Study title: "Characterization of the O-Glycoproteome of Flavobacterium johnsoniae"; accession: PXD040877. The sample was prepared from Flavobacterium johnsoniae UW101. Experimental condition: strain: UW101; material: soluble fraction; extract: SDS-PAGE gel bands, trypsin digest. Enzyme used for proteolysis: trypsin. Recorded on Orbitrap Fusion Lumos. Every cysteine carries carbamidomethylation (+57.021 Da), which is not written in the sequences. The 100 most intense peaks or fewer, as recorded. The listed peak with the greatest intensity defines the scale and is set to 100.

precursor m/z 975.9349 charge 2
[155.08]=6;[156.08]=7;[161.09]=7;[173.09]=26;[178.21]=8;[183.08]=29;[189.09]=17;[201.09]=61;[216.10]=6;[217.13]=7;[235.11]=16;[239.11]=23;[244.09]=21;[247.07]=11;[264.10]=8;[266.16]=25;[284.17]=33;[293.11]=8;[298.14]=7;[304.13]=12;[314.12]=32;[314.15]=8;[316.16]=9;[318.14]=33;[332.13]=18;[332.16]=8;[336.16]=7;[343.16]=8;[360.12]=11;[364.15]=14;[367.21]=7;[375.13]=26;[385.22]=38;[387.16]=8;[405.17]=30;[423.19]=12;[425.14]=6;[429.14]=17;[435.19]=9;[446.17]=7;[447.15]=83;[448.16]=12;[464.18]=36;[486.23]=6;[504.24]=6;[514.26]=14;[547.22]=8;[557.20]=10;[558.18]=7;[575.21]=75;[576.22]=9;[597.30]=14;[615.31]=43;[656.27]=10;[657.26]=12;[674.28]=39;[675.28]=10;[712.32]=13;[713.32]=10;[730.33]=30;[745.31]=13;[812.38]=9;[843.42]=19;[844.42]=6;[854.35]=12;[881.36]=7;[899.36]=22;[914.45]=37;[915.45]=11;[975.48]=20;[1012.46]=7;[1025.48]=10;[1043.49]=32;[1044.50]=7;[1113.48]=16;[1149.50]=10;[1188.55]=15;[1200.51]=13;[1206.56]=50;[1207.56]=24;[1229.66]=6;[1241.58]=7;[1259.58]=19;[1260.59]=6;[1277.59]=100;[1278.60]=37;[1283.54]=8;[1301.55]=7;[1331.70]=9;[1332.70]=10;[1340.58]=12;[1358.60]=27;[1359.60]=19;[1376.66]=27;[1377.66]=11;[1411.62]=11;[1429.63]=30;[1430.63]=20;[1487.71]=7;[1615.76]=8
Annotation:
- 1277.59: y11
- 447.15: b4
- 575.21: b5
- 201.09: b2
- 1206.56: y10
- 615.31: y5
- 674.28: b6
- 385.22: y3
- 1278.60: y11 isotope
- 914.45: y8
- 284.17: y2
- 314.12: b3-H2O
- 1043.49: y9
- 730.33: y6
- 183.08: b2-H2O
- 1376.66: y12
- 173.09: a2
- 375.13: internal MDQ
- 266.16: y2-H2O
- 1207.56: y10 isotope
- 239.11: internal TH
- 244.09: internal DQ
- 1259.58: y11-H2O
- 843.42: y7
- 332.13: b3
- 429.14: b4-H2O
- 235.11: internal AY
- 1188.55: y10-H2O
- 597.30: y5-H2O
- 514.26: y4
- 364.15: internal AYE
- 712.32: y6-H2O
- 745.31: b7
- 448.16: b4 isotope
- 304.13: a3
- 657.26: b6-NH3
- 915.45: y8 isotope
- 1377.66: y12 isotope
- 247.07: internal MD
- 557.20: b5-H2O
- 656.27: b6-H2O
- 675.28: b6 isotope
- 713.32: y6-H2O isotope
- 1025.48: y9-H2O
- 435.19: internal AYEA
- 576.22: b5 isotope
- 547.22: a5
- 343.16: internal DQV
- 293.11: internal YE
- 367.21: y3-H2O
- 558.18: b5-NH3
- 1487.71: y13-NH3
- 1044.50: y9 isotope
- 216.10: internal DQ-CO
- 844.42: y7 isotope
Proposed sequence: [Delta:H(2)C(2)]-SSMDQVAYEALDTETHK
Posterior probability: 85%
Lower-ranked matches: none in contention
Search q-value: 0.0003
Protein: Lipid/polyisoprenoid-binding YceI-like domain-containing protein (Fjoh_1781, A5FJ05)
Location: 86-102
Protein's organism: Flavobacterium johnsoniae
Precursor neutral mass: 1949.855 Da
Residues the ladder does not order: S1-S2, H16-K17